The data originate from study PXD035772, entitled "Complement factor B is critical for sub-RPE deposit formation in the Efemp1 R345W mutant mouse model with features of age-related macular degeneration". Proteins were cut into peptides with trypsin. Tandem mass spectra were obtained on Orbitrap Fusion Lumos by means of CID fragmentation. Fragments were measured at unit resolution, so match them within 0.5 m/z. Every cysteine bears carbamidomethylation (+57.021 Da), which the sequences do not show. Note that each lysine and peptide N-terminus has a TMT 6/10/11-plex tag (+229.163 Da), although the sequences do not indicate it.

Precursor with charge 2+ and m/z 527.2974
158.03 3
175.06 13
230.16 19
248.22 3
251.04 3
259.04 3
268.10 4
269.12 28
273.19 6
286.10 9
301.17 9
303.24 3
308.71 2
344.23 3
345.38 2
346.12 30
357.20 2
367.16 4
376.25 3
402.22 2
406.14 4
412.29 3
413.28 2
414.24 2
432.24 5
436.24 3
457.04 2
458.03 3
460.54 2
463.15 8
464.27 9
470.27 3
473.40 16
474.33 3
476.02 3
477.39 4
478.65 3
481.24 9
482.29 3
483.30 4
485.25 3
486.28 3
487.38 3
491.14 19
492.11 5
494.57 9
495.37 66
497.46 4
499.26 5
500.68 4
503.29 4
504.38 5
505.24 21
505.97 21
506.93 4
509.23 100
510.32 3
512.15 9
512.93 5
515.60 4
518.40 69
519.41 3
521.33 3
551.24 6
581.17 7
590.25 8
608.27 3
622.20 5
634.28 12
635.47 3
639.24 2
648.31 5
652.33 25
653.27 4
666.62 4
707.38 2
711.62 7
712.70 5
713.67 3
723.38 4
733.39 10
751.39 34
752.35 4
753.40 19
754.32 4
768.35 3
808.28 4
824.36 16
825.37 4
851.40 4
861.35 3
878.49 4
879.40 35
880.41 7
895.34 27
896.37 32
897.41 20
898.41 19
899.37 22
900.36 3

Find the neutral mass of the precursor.
Applying (m/z − 1.00728) × 2 yields 1052.580 Da.

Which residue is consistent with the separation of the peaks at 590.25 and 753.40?
The peaks are 163.15 apart, matching tyrosine (Y) with residue mass 163.06.

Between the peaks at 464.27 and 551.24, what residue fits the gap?
The spacing of 86.97 matches serine (S), whose residue mass is 87.03.

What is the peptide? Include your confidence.
- AYSTVQR (prob. 98%)

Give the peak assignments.
y1-17 = 158.03, y1 = 175.06, a1 = 273.19, y2-17 = 286.10, b1 = 301.17, y2 = 303.24, y3 = 402.22, a2 = 436.24, b2 = 464.27, y4-18 = 485.25, y4-17 = 486.28, y4 = 503.29, prec-18(2+) = 518.40, b3 = 551.24, y5 = 590.25, b4-18 = 634.28, b4-18 isotope = 635.47, b4 = 652.33, b4 isotope = 653.27, b5-18 = 733.39, b5 = 751.39, b5 isotope = 752.35, y6 = 753.40, y6 isotope = 754.32, b6 = 879.40, b6 isotope = 880.41

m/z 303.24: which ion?
For m/z 303.24, the assignment is y2: the last 2 residues (QR), charge 1+.

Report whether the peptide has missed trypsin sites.
Count: 0.